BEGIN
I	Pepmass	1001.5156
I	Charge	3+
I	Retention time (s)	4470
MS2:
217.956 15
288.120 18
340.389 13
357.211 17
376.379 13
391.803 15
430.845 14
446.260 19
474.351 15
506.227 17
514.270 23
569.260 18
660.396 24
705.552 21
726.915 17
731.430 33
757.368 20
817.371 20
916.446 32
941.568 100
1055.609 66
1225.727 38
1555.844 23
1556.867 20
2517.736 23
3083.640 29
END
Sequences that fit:
#1 AFSEALDTVPMTLAENSGLNPIATLAEVK (prob. 90%)
Formula: C132H216N32O45S; Monoisotopic mass: 3001.5318 Da; Bond coverage: 8 of 28; Protein: T-complex protein 1 subunit epsilon (FG09465.1, A0A098DQ41); Residues: 456-484; Observed mass: 3001.525 Da; Order not shown by the fragments: A1-A5, L6-A14, E15-S17, G18-L19, P21-I22, T24-L25, A26-K29
Explained peaks: y4 at 446.260 | y6 at 660.396 | y7 at 731.430 | y9 at 941.568 | y10 at 1055.609 | y12 at 1225.727 | y15 at 1555.844 | b5 at 506.227 | y3-H2O at 357.211 | b8-H2O at 817.371 | b9-H2O at 916.446 | int. SEA at 288.120 | int. PMTLA at 514.270

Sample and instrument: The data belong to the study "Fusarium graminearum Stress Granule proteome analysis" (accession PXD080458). The sample derives from Fusarium graminearum. Conditions of this sample: extract: stress granule-enriched fraction. Digestion enzyme: trypsin. Spectra were acquired on Q Exactive.